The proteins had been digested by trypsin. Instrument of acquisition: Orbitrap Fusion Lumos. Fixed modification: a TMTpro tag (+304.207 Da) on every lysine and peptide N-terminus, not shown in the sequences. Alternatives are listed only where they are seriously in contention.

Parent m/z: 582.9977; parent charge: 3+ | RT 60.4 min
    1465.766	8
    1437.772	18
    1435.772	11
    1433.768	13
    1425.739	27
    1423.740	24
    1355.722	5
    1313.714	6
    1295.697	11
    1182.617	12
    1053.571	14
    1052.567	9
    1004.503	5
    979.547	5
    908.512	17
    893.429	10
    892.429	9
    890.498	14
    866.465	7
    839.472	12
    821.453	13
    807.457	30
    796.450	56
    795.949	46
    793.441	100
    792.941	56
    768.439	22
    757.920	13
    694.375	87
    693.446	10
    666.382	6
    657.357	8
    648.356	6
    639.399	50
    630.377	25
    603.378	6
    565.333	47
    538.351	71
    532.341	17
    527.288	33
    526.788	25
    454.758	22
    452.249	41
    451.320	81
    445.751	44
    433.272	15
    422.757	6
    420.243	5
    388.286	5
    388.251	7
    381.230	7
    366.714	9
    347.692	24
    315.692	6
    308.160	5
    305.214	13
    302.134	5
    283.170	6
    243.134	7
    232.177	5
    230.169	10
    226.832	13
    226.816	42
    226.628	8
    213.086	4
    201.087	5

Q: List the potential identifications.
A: M(+15.99)LELTAETSK
Reliability: 99%

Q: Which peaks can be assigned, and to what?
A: 451.320: y(1), 538.351: y(2), 639.399: y(3), 768.439: y(4), 839.472: y(5), 420.243: y(5)++, 452.249: b(1), 565.333: b(2), 694.375: b(3), 807.457: b(4), 908.512: b(5), 979.547: b(6), 630.377: b(3)-CH4SO, 890.498: b(5)-H2O, 666.382: a(3), 302.134: int. TAE, 305.214: intact tag

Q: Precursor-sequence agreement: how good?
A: By calculation the m/z is 582.9983, which means an error of -1.0 ppm.